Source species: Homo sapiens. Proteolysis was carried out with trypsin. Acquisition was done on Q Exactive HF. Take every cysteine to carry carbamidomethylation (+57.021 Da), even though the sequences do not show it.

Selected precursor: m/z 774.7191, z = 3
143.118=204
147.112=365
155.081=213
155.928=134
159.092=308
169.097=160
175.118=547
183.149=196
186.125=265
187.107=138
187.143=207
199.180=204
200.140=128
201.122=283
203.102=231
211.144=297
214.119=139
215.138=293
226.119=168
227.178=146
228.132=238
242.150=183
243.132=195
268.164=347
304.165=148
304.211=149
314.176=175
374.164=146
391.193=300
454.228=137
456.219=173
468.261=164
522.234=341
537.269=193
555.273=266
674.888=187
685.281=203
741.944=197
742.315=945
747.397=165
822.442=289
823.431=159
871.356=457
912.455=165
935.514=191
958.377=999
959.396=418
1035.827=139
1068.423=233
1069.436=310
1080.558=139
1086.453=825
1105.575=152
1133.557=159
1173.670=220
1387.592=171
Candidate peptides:
- TEGPAVGPLISTLQSEGYMSER, good
PTMs: none; Calculated mass: 2321.1209 Da; Measured neutral mass: 2321.135 Da; Stretches of unproven order: T1-V6, G7-L9, S11-L13
Annotation:
mz,ion
155.081,internal GP
169.097,internal PA
175.118,y1
183.149,internal PL-CO
187.143,internal TL-CO
201.122,internal IS
203.102,a2
211.144,internal PL
215.138,internal TL
226.119,internal GPA
228.132,internal AVG
242.150,internal LQ
268.164,internal PAV
304.165,y2
374.164,y3-NH3
391.193,y3
522.234,y4
537.269,b6-H2O
555.273,b6
685.281,y5
742.315,y6
822.442,b9
871.356,y7
935.514,b10
958.377,y8
1068.423,y9-H2O
1069.436,y9-NH3
1086.453,y9
1105.575,b12-H2O
1387.592,y12